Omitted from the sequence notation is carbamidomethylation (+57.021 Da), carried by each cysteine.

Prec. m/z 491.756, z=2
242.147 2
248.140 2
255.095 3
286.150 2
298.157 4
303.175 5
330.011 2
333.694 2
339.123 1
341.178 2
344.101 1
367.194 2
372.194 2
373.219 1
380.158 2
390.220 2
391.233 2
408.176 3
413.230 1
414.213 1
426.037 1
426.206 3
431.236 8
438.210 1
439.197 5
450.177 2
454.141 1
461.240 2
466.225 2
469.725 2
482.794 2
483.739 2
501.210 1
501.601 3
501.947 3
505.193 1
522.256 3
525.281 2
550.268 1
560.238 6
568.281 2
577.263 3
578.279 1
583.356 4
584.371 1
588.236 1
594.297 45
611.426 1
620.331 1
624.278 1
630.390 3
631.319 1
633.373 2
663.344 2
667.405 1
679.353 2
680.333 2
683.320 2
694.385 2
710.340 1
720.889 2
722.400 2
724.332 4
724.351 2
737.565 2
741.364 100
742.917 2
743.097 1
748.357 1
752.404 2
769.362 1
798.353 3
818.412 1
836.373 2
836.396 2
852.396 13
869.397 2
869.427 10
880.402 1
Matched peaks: 303.175 y2, 431.236 y3, 594.297 y4, 741.364 y5, 869.427 y6, 242.147 b2, 680.333 b5, 286.150 y2-17, 414.213 y3-17, 577.263 y4-17, 724.332 y5-17, 852.396 y6-17, 372.194 b3-17, 439.197 int. QFY
Candidates:
1) LQFYQNR[+14.0157] (fairly confident, 90%)
Monoisotopic mass: 981.5032 Da | Explained intensity: 63% | Bond coverage: 5 of 6 | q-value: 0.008 | Residues the ladder does not order: N6-R7

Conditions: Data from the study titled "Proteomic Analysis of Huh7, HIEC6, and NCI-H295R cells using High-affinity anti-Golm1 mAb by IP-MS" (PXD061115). Species: Homo sapiens. Sample details: strain: HIEC-6; treatment: control IgG pull-down; extract: immunoprecipitation. The peptides result from digestion with trypsin. Source instrument: Bruker Daltonics timsTOF series.